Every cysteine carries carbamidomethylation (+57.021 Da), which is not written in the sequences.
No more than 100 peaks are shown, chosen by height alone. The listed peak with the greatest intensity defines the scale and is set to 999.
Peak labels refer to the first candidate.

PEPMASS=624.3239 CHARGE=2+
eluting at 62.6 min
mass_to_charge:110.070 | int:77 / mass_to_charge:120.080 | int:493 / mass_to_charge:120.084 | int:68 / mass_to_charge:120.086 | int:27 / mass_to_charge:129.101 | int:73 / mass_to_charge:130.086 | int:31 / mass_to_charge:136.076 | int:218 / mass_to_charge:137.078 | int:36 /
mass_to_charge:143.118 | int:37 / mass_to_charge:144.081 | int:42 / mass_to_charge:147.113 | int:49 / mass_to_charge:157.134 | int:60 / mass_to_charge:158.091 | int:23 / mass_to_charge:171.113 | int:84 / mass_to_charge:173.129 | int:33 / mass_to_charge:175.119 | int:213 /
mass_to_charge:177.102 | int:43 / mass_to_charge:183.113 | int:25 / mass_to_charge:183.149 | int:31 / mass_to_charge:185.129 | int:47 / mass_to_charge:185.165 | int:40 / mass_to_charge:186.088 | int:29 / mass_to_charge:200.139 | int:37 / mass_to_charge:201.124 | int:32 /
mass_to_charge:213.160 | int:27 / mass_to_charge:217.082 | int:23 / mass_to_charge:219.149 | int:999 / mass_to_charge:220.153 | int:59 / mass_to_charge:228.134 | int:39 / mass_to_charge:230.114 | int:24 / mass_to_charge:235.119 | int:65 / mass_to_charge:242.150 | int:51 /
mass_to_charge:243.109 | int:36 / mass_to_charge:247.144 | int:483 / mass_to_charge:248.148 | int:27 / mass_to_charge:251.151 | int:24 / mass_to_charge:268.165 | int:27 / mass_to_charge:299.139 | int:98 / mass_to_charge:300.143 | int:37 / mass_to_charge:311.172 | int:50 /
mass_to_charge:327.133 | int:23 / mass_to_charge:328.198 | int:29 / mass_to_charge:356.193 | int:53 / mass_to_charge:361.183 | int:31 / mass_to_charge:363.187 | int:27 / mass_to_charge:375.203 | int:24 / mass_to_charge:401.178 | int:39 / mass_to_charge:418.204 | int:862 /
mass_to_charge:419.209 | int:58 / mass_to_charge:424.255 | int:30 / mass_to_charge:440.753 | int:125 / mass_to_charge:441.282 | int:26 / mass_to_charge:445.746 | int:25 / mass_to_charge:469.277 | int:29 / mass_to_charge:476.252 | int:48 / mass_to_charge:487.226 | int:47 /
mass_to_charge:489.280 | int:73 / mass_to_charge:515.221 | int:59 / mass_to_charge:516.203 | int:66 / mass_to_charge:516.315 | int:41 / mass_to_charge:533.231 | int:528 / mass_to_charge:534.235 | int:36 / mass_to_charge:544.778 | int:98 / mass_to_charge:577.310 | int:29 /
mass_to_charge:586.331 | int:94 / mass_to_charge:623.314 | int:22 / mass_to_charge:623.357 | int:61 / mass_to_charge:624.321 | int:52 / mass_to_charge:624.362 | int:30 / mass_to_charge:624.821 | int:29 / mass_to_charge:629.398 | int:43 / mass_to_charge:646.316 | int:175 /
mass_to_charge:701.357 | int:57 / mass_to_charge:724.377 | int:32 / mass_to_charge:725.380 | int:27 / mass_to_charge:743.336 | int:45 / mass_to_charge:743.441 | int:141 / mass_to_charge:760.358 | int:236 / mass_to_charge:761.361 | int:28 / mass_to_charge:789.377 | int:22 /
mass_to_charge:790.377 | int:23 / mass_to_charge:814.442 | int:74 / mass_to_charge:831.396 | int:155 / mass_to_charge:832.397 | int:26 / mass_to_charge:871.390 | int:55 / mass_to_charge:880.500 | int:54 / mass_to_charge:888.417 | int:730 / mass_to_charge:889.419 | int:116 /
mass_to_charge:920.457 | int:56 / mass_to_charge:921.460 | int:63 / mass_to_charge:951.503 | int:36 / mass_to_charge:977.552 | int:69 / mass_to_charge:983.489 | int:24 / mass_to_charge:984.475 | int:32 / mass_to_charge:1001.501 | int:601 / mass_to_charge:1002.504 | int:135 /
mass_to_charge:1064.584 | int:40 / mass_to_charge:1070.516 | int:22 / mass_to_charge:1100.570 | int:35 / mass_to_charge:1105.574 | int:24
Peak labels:
y(1): 175.119
y(3): 361.183
y(4): 418.204
y(5): 533.231
y(6): 646.316
y(7): 760.358
y(8): 831.396
y(9): 888.417
y(10): 1001.501
y(11): 1100.570
b(2): 247.144
y(1)-NH3: 158.091
y(4)-NH3: 401.178
y(5)-H2O: 515.221
y(5)-NH3: 516.203
y(7)-NH3: 743.336
y(9)-NH3: 871.390
y(10)-H2O: 983.489
y(10)-NH3: 984.475
a(2): 219.149
precursor^2+: 624.321
int LG-CO: 143.118
int LG: 171.113
int VL-CO: 185.165
int AN: 186.088
int NL-CO: 200.139
int VL: 213.160
int NL: 228.134
int LGA: 242.150
int GAN: 243.109
int LGAN: 356.193
immonium F: 120.080
a(2) 13C: 220.153
b(2) 13C: 248.148
y(4) 13C: 419.209
y(5) 13C: 534.235
precursor^2+ 13C: 624.821
y(7) 13C: 761.361
y(8) 13C: 832.397
y(9) 13C: 889.419
y(10) 13C: 1002.504
Matches:
1) FVLGANLN[Deamidated]GGER, 0.99
Mods: deamidation on N8; Theoretical neutral mass: 1246.6306 Da; Source protein: Adipocyte enhancer-binding protein 1 (AEBP1, Q8IUX7); Position in protein: 756-767; Species: Homo sapiens; Precursor neutral mass: 1246.633 Da

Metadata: Species of origin: Homo sapiens. Recorded for this sample: clinical group: histologically normal; time: fetal; material: placenta; extract: basic reversed-phase peptide fractionation; method: basic reversed-phase fractionation, LTQ Orbitrap Elite; fraction: 16. How were the ions fragmented? By HCD.